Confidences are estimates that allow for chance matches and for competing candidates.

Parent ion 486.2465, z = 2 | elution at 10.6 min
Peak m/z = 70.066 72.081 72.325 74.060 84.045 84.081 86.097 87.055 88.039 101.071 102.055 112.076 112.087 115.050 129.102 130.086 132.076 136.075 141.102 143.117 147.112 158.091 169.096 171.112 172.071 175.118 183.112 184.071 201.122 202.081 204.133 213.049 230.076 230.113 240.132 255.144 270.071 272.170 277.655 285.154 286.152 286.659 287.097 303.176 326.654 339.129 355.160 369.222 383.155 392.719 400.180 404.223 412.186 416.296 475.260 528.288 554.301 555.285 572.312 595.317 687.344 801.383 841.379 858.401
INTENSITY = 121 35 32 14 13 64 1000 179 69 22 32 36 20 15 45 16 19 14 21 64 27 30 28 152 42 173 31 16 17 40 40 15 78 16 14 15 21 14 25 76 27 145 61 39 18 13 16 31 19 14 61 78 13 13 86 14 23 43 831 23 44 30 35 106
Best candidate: LGNDPATQR [0.99]
Intensity explained: 85%
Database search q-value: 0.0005
Identified fragments: 70.066 (Imm-P) | 74.060 (Imm-T) | 84.045 (Imm-Q-NH3) | 86.097 (Imm-L/I) | 87.055 (Imm-N) | 88.039 (Imm-D) | 101.071 (Imm-Q) | 112.087 (Imm-R-NH3) | 141.102 (int(PA-CO)) | 143.117 (a_2) | 158.091 (y_1-NH3) | 169.096 (int(PA)) | 171.112 (b_2) | 172.071 (int(GN)) | 175.118 (y_1) | 202.081 (int(ND-CO)) | 230.076 (int(ND)) | 230.113 (int(TQ)) | 277.655 (y_5-H2O²⁺) | 285.154 (b_3) | 286.152 (y_2-NH3) | 286.659 (y_5²⁺) | 287.097 (int(GND)) | 303.176 (y_2) | 383.155 (b_4-NH3) | 400.180 (b_4) | 404.223 (y_3) | 475.260 (y_4) | 554.301 (y_5-H2O) | 555.285 (y_5-NH3) | 572.312 (y_5) | 687.344 (y_6) | 801.383 (y_7) | 841.379 (y_8-NH3) | 858.401 (y_8)

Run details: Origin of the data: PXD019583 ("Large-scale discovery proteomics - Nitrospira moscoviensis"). The origin of the sample is Nitrospira moscoviensis. Sample conditions: run type: fraction series; strain: M-1; genome: NZ_CP011801.1; material: cells; medium: NOB mineral salts medium with nitrite; setting: membrane bioreactor, steady state; extract: soluble protein fraction, high pH reversed-phase fractionated; fraction: high pH fraction 1. Proteins were subjected to digestion with trypsin. Instrument for these spectra: Q Exactive.